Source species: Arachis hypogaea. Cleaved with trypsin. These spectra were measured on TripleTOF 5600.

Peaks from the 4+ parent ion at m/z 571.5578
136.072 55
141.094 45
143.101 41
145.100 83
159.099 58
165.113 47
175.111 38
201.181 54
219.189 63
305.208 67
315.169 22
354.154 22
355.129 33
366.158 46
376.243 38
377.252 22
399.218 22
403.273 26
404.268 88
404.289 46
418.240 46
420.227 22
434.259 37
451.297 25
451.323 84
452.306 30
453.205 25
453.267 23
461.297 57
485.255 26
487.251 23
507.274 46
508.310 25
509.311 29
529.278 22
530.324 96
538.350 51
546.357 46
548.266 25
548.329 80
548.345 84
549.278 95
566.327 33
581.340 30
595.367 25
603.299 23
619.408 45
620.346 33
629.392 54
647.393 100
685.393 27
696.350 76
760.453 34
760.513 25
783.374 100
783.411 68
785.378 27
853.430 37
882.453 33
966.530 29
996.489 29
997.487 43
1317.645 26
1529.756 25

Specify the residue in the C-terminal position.
Arginine, i.e. R.

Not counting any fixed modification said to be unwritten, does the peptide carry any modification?
Yes, it has an iTRAQ 8-plex tag on the N-terminus.

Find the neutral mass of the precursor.
Applying (m/z − 1.00728) × 4 yields 2282.202 Da.

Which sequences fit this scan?
[iTRAQ8plex]-VGSVLGQENVNVSFMSVGR
Conf.: near certain
Other possibilities: none found

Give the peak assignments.
ion	m/z
y4	418.24
y5	549.28
y6	696.35
y7	783.37
y8	882.45
y9	996.49
b2	461.30
b3	548.33
b4	647.39
b3-18	530.32
b4-18	629.39
a4	619.41

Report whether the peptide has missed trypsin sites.
No missed cleavages.

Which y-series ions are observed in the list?
y4, y5, y6, y7, y8 and y9.

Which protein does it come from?
D-3-phosphoglycerate dehydrogenase (Ahy_B09g099960, A0A444XV99), residues 542 to 560 (shared; other genes: 2).